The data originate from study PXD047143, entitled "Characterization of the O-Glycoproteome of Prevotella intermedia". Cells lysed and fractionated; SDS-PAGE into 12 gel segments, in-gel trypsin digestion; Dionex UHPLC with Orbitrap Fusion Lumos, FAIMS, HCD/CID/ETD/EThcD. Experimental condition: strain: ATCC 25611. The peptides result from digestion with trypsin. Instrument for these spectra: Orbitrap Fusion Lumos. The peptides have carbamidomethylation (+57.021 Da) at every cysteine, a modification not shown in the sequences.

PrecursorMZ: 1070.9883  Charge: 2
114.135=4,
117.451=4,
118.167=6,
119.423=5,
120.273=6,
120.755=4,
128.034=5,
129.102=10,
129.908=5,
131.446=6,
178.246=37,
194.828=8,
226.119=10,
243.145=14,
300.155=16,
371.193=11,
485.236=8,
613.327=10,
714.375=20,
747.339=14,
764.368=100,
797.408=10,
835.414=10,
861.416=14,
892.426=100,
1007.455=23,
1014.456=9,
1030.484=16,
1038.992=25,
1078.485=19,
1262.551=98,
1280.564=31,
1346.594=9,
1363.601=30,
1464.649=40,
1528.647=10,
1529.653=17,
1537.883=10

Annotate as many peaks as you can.
764.368 → y7
835.414 → y8 +A
892.426 → y9 +G
1007.455 → y10 +D
1078.485 → y11 +A
1280.564 → y12 +W[Oxidation]
1528.647 → y14 +TM[Oxidation]
1014.456 → y19^2+
300.155 → b3 +IAD
371.193 → b4 +A
485.236 → b5 +N
613.327 → b6 +K
714.375 → b7 +T
861.416 → b8 +M[Oxidation]
747.339 → y7-NH3
1262.551 → y12-H2O
1363.601 → y13-CH4SO
1464.649 → y14-CH4SO
1038.992 → parent-CH4SO^2+
226.119 → int. GAP
243.145 → int. NK
1529.653 → y14 13C

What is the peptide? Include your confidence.
IADANKTM[Oxidation]W[Oxidation]ADGAPGYQSGR
Confidence: very likely, 90%

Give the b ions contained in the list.
b3, b4, b5, b6, b7 and b8.

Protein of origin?
SusC/RagA family protein (CTM46_02920, A0A2D3LIW4), residues 828 to 847 (other genes whose proteins hold it: 3).

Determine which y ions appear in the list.
y7, y8, y9, y10, y11, y12, y14 and y19.

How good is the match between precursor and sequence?
Referenced to the computed m/z of 1070.9895, the error is -1.1 ppm.